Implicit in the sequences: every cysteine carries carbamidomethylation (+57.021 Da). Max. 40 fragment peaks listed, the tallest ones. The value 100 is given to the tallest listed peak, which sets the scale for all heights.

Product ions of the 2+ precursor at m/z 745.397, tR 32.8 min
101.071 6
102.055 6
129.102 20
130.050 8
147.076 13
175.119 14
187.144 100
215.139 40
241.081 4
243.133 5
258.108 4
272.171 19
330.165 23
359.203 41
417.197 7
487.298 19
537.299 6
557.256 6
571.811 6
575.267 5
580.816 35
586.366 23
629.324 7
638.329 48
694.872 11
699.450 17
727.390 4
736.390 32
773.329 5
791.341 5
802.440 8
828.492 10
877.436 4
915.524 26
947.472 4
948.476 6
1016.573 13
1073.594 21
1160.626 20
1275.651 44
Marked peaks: 175.119 is y1 +R, 272.171 is y2 +P, 359.203 is y3 +S, 487.298 is y4 +K, 586.366 is y5 +V, 699.450 is y6 +I, 828.492 is y7 +E, 915.524 is y8 +S, 1016.573 is y9 +T, 1073.594 is y10 +G, 537.299 is y10²⁺, 1160.626 is y11 +S, 580.816 is y11²⁺, 1275.651 is y12 +D, 638.329 is y12²⁺, 694.872 is y13²⁺ +L, 215.139 is b2 +TL, 330.165 is b3 +D, 417.197 is b4 +S, 575.267 is b6 +GT, 791.341 is b8 +SE, 571.811 is y11-H2O²⁺, 629.324 is y12-H2O²⁺, 557.256 is b6-H2O, 773.329 is b8-H2O, 187.144 is a2, 736.390 is p-H2O²⁺, 243.133 is EI internal, 102.055 is E immonium
Best match: TLDSGTSEIVKSPR (99%)
PTMs: none
Share of listed intensity explained: 88%
Protein match: ESF1 homolog (ESF1, Q9H501)
Species: Homo sapiens
Stretches of unproven order: none

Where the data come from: Species of origin: Homo sapiens. The sample: method: strong cation exchange fractionation; extract: strong cation exchange peptide fraction; fraction: SCX fraction 4. The peptides result from digestion with trypsin. Peptides were fragmented with HCD.